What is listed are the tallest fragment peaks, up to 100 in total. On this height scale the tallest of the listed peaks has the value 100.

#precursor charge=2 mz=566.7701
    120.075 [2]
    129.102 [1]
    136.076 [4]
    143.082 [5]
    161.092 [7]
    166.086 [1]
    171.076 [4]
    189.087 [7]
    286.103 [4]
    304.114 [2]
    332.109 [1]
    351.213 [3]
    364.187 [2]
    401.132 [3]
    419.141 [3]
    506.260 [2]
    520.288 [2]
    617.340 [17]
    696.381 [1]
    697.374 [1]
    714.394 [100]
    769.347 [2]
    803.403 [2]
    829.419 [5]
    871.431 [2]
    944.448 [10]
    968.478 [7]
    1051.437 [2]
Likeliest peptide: STDDPPRPTF
Certainty: confident, 99%
PTMs: none
Formula: C49H73N13O18
Precursor mass error: +5.3 ppm
Share of listed intensity explained: 87%
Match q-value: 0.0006
Protein: Transcriptional adapter 2-alpha (TADA2A, O75478)
Protein positions: 148-157
Protein's organism: Homo sapiens
Observed mass: 1131.526 Da
Fragment matches: {"y1+ +F": 166.09, "y3+ +PT": 364.19, "y4+ +R": 520.29, "y5+ +P": 617.34, "y6+ +P": 714.39, "y7+ +D": 829.42, "y8+ +D": 944.45, "b2+ +ST": 189.09, "b3+ +D": 304.11, "b4+ +D": 419.14, "b7+ +PPR": 769.35, "y6-H2O+": 696.38, "y6-NH3+": 697.37, "b2-H2O+": 171.08, "b3-H2O+": 286.10, "b4-H2O+": 401.13, "a2+": 161.09, "int. TDD": 332.11, "int. PPR": 351.21}

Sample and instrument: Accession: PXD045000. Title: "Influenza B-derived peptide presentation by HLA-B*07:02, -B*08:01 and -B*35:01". Sampled organism(s): Homo sapiens. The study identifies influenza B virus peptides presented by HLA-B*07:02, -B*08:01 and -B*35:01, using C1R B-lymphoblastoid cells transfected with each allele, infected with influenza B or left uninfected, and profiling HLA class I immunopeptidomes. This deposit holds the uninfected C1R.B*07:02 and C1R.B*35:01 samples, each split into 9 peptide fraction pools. Sample details: strain: C1R.B*35:01; material: B-lymphoblastoid cells; genotype: transfected with HLA-B*35:01; treatment: uninfected; extract: HLA class I peptides immunopurified with W6/32 antibody; fraction: pool 3. There was no protease digestion in this experiment. MS instrument: Q Exactive.